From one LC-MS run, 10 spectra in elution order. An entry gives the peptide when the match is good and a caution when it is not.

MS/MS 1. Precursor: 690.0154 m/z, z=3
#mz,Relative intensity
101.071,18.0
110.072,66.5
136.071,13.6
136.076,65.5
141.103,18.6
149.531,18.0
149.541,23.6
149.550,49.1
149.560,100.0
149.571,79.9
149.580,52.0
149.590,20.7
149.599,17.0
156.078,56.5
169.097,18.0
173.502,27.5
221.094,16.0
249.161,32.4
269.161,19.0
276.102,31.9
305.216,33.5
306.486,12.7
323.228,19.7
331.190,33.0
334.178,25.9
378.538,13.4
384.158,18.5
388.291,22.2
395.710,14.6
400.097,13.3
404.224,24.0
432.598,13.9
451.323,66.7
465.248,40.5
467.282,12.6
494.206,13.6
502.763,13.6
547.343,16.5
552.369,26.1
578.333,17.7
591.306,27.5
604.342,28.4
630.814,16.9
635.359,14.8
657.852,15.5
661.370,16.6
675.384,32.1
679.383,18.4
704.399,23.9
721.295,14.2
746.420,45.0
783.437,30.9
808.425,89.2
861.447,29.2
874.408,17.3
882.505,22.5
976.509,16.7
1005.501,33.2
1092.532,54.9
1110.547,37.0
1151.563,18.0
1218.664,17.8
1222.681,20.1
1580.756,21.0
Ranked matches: {"[TMTpro]-C[Carbamidomethyl]LTEPASGSDAASIQTR": "firm, 99%"}
Explained intensity: 28%
Protein's organism: Mus musculus
Peaks accounted for: {"b_4": 808.425, "y_11": 1092.532, "y_7": 746.420, "b_1": 465.248, "cleaved tag": 305.216, "y_10": 1005.501, "y_6": 675.384, "y_8": 861.447, "y_5": 604.342, "y_3": 404.224, "b_3": 679.383, "Imm-Q": 101.071, "b_2": 578.333, "y_13++": 630.814, "b_6": 976.509, "b_3-H2O": 661.370}

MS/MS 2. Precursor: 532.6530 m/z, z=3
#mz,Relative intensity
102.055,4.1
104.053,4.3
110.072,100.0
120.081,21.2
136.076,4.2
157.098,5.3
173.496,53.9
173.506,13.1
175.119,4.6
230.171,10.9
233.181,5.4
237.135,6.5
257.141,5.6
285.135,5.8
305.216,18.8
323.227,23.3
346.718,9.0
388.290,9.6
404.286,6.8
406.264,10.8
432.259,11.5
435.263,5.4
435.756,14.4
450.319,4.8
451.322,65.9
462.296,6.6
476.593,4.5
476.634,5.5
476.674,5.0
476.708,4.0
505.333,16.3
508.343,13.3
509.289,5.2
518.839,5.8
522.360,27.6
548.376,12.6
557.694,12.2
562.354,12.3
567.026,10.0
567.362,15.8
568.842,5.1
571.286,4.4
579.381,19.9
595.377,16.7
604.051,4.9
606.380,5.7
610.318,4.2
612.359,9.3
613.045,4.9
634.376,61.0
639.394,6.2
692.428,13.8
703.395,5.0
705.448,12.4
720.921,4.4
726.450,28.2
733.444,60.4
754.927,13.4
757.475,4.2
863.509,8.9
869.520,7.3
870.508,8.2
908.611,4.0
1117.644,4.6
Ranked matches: {"[TMTpro]-TVEVHFQK[TMTpro]": "firm, 99%"}
Explained intensity: 56%
Protein's organism: Mus musculus
Peaks accounted for: {"Imm-H": 110.072, "y_1": 451.322, "b_3": 634.376, "b_4": 733.444, "y_3": 726.450, "Imm-F": 120.081, "y_2": 579.381, "cleaved tag": 305.216, "b_2": 505.333, "b_5++": 435.756, "a_4": 705.448, "y_2-NH3": 562.354, "y_4++": 432.259, "b_1": 406.264, "y_4": 863.509, "b_5": 870.508, "internal-VH": 237.135, "internal-HF": 285.135, "a_3": 606.380, "internal-HF-CO": 257.141, "b_6++": 509.289, "Imm-E": 102.055}

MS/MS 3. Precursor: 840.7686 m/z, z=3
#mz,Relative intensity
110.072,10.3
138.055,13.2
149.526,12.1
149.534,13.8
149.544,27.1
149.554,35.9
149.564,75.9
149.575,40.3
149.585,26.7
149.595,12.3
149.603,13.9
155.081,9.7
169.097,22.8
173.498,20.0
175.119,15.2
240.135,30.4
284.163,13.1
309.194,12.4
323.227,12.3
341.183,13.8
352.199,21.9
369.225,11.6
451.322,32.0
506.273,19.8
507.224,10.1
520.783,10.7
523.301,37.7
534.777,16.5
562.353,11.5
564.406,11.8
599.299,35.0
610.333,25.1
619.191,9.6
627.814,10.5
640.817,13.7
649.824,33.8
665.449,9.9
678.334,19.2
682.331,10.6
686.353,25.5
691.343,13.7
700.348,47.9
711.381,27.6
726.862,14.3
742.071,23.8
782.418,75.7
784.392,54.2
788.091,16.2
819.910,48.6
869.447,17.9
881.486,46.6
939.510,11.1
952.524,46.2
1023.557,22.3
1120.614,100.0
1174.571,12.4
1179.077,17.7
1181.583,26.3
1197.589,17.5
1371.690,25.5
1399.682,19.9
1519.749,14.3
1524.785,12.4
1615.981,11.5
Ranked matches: {"[TMTpro]-RYWEEETTPAAVATSPGPPR selected as M+1": "firm, 99%"}
Explained intensity: 58%
Protein's organism: Mus musculus
Peaks accounted for: {"y_12": 1120.614, "y_8": 782.418, "b_10++": 784.392, "b_11++": 819.910, "b_8++": 700.348, "y_9": 881.486, "y_10": 952.524, "y_5": 523.301, "b_6++": 599.299, "b_7++": 649.824, "internal-PAA": 240.135, "y_7": 711.381, "a_8": 1371.690, "y_6": 610.333, "internal-PA": 169.097, "y_11": 1023.557, "y_3-NH3": 352.199, "b_8": 1399.682, "y_5-NH3": 506.273, "b_12++": 869.447, "b_6": 1197.589, "b_5++": 534.777, "y_1": 175.119, "internal-TPAA": 341.183, "b_7-H2O++": 640.817, "b_8-H2O++": 691.343, "y_3": 369.225, "b_4": 939.510, "internal-PG": 155.081}

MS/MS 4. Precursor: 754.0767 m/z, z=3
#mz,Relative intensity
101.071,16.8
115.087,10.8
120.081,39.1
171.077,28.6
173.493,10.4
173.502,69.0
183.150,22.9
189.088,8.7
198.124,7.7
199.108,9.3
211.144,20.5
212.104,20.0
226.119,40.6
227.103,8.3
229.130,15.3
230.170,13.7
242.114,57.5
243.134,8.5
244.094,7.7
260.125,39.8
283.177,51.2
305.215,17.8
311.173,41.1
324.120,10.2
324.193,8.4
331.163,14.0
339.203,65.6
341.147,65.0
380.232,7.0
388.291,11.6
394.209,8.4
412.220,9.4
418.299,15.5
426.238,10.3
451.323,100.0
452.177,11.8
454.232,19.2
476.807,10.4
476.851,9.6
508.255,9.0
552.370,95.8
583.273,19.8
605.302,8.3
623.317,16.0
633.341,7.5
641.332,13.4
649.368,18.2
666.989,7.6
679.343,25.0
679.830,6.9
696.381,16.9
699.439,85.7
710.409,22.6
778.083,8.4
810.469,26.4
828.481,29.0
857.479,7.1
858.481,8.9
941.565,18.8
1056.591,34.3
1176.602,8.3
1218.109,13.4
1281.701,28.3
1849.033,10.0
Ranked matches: {"TSAAPGGVPLQPQDLEFTK[TMTpro]": "firm, 99%"}
Explained intensity: 71%
Protein's organism: Mus musculus
Peaks accounted for: {"y_1": 451.323, "y_2": 552.370, "y_3": 699.439, "internal-PLQ": 339.203, "internal-PQD": 341.147, "b_3-H2O": 242.114, "internal-PGGV": 311.173, "internal-QP": 226.119, "b_3": 260.125, "Imm-F": 120.081, "y_6": 1056.591, "y_4": 828.481, "b_2-H2O": 171.077, "y_8": 1281.701, "y_4-H2O": 810.469, "internal-PLQPQD": 679.343, "internal-PL-CO": 183.150, "internal-PL": 211.144, "internal-PGG": 212.104, "internal-PQDLE": 583.273, "internal-PQDL": 454.232, "y_5": 941.565, "cleaved tag": 305.215, "y_9-H2O++": 696.381, "Imm-Q": 101.071, "b_8-H2O": 623.317, "b_4": 331.163, "b_8": 641.332, "b_2": 189.088, "internal-LE": 243.134, "internal-QD": 244.094, "internal-QP-CO": 198.124}

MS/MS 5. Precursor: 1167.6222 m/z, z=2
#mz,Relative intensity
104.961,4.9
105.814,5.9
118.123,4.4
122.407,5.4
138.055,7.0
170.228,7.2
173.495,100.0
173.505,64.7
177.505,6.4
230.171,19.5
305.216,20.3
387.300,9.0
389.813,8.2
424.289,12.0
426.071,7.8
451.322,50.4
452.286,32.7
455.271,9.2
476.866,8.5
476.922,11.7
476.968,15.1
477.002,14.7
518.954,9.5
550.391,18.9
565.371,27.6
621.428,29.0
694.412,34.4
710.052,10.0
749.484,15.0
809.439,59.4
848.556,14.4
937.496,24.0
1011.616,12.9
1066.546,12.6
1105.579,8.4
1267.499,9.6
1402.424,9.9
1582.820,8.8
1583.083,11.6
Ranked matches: {"[TMTpro]-FLEN[Deamidated]QEQEYVQAVK[TMTpro]": "firm, 98%"}
Explained intensity: 49%
Protein's organism: Mus musculus
Peaks accounted for: {"b_4": 809.439, "y_1": 451.322, "b_3": 694.412, "b_1": 452.286, "y_3": 621.428, "b_2": 565.371, "b_5": 937.496, "cleaved tag": 305.216, "y_2": 550.391, "y_4": 749.484, "y_5": 848.556, "y_6": 1011.616, "b_6": 1066.546, "a_1": 424.289}

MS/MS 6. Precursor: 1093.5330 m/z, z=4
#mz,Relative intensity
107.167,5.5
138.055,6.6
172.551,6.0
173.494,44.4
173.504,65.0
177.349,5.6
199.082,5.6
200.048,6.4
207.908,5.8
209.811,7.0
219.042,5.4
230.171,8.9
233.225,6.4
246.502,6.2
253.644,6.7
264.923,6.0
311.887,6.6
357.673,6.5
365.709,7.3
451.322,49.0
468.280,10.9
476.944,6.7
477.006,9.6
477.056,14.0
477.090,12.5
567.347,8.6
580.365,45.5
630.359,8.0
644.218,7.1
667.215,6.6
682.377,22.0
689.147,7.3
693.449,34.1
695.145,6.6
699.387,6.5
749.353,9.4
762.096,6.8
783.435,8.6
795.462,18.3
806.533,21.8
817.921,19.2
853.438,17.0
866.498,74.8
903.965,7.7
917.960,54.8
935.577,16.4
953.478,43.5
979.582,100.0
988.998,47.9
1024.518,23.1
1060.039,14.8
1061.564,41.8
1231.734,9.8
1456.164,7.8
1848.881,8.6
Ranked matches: {"[TMTpro]-RPQFSPIESC[Carbamidomethyl]QAEAAAASNGTGDEEDDGPAAELLEK[TMTpro] selected as M+2": "tentative, 60%", "[TMTpro]-RPQFSPIESC[Carbamidomethyl]QAEAAAASN[Deamidated]GTGDEEDDGPAAELLEK[TMTpro] selected as M+1": "speculative, 30%"}
A deamidated peptide is hard to tell from a heavier isotope of the unmodified one.
Protein's organism: Mus musculus
Peaks accounted for for the leading candidate: {"b_13++": 917.960, "y_1": 451.322, "b_15++": 988.998, "y_2": 580.365, "b_14++": 953.478, "y_3": 693.449, "b_16++": 1024.518, "y_4": 806.533, "b_11++": 817.921, "b_12++": 853.438, "y_5": 935.577, "b_17++": 1060.039, "y_9": 1231.734, "b_8++": 630.359}

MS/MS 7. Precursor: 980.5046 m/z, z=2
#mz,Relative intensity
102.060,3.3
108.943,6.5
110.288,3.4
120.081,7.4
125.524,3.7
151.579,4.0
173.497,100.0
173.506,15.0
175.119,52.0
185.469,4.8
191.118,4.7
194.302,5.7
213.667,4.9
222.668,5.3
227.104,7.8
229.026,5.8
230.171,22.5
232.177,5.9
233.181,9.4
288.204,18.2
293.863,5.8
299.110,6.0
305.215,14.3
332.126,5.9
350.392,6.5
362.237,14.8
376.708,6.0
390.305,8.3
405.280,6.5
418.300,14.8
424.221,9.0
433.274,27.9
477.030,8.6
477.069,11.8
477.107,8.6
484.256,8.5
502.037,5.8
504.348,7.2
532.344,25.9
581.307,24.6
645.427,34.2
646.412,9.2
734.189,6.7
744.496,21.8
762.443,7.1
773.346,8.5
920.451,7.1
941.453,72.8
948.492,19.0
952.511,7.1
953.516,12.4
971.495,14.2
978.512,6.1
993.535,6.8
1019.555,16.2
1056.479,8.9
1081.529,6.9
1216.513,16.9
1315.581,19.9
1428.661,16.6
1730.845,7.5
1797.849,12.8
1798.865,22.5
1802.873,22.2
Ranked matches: {"[TMTpro]-GAVLVC[Carbamidomethyl]DMSSNFLSR": "firm, 98%"}
Explained intensity: 42%
Protein's organism: Mus musculus
Peaks accounted for: {"y_8": 941.453, "y_1": 175.119, "b_4": 645.427, "b_2": 433.274, "b_3": 532.344, "b_5": 744.496, "y_11": 1315.581, "y_10": 1216.513, "y_12": 1428.661, "b_7": 1019.555, "b_1": 362.237, "cleaved tag": 305.215, "prec-H2O++": 971.495, "y_9": 1056.479, "Imm-F": 120.081, "a_3": 504.348, "a_2": 405.280}

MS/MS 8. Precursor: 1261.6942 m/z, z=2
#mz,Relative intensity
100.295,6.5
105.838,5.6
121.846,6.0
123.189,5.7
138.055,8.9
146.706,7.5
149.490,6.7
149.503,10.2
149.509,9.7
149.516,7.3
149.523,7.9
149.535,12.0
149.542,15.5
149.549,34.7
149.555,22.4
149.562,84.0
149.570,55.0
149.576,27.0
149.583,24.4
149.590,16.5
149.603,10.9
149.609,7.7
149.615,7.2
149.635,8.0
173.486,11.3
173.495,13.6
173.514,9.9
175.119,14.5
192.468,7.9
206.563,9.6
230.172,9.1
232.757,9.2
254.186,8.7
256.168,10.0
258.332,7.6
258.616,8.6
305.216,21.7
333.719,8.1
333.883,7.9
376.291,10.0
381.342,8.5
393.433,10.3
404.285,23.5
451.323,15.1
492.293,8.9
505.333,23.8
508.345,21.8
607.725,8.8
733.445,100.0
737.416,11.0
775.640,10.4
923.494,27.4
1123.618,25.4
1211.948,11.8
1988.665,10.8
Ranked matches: {"[TMTpro]-VTIDPENNVISIWNN[Deamidated]GK[TMTpro]": "good, 90%", "[TMTpro]-VTIDPENNVISIWN[Deamidated]NGK[TMTpro]": "speculative, 10%"}
The doubt is over which residue is modified.
Explained intensity: 31%
Protein's organism: Mus musculus
Peaks accounted for for the leading candidate: {"b_4": 733.445, "y_5": 923.494, "y_7": 1123.618, "b_2": 505.333, "b_1": 404.285, "y_2": 508.345, "cleaved tag": 305.216, "y_1": 451.323, "y_4": 737.416, "a_1": 376.291}

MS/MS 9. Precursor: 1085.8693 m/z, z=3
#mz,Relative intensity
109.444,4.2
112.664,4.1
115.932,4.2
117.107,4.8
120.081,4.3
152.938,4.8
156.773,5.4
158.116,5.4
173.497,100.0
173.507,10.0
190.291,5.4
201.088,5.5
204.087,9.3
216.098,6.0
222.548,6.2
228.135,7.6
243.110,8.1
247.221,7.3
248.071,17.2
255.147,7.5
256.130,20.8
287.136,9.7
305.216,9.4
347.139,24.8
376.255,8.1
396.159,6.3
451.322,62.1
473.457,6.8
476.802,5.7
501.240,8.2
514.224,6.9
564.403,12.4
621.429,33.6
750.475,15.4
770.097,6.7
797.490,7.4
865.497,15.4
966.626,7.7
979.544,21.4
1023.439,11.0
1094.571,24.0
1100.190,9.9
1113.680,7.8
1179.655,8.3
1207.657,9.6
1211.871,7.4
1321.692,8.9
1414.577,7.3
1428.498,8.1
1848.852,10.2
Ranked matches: {"SC[Carbamidomethyl]VLFNC[Carbamidomethyl]AALASQIAAEQNLDNDEGLK[TMTpro]": "good, 90%"}
Explained intensity: 49%
Protein's organism: Mus musculus
Peaks accounted for: {"y_1": 451.322, "y_3": 621.429, "b_3": 347.139, "y_7": 1094.571, "y_6": 979.544, "b_2": 248.071, "y_4": 750.475, "y_5": 865.497, "y_2": 564.403, "b_9": 1023.439, "internal-ASQ": 287.136, "y_8": 1207.657, "cleaved tag": 305.216, "y_9": 1321.692, "internal-QN": 243.110, "internal-NL": 228.135, "internal-SQ": 216.098, "internal-AE": 201.088, "Imm-F": 120.081}

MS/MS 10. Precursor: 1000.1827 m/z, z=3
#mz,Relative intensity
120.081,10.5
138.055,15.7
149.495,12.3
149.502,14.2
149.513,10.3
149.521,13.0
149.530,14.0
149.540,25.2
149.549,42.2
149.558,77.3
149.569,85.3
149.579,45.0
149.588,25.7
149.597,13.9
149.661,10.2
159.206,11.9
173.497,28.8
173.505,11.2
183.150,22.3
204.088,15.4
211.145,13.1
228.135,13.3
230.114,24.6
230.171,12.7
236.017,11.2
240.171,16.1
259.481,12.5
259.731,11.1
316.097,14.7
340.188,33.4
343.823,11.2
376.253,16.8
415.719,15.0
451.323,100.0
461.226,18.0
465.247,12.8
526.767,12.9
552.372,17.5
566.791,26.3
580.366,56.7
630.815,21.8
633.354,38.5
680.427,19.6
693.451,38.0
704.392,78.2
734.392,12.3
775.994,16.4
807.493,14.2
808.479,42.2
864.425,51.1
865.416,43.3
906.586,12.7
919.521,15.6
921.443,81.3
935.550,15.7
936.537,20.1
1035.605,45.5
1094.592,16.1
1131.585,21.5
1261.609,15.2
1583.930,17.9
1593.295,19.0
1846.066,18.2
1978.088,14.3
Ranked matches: {"[TMTpro]-AQEAC[Carbamidomethyl]GPLEMDSALSVVQN[Deamidated]LEK[TMTpro]": "good, 90%", "[TMTpro]-AQEAC[Carbamidomethyl]GPLEMDSALSVVQ[Deamidated]NLEK[TMTpro]": "speculative, 5%"}
The doubt is over which residue is modified.
Explained intensity: 38%
Protein's organism: Mus musculus
Peaks accounted for for the leading candidate: {"y_1": 451.323, "b_6": 921.443, "b_4": 704.392, "y_2": 580.366, "b_5": 864.425, "y_6": 1035.605, "y_4": 808.479, "b_3": 633.354, "y_3": 693.451, "internal-PLE": 340.188, "b_8": 1131.585, "y_5": 936.537, "b_1": 376.253}

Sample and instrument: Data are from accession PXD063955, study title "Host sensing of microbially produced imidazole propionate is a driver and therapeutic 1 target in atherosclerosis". The material is from Mus musculus. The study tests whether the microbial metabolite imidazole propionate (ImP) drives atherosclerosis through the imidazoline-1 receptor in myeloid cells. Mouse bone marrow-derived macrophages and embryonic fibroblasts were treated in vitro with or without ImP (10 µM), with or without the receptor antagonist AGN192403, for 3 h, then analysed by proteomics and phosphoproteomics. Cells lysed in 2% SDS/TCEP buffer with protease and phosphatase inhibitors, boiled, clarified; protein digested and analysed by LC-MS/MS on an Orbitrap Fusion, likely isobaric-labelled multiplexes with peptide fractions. The peptides result from digestion with trypsin. Mass spectrometer Orbitrap Fusion, fragmentation HCD.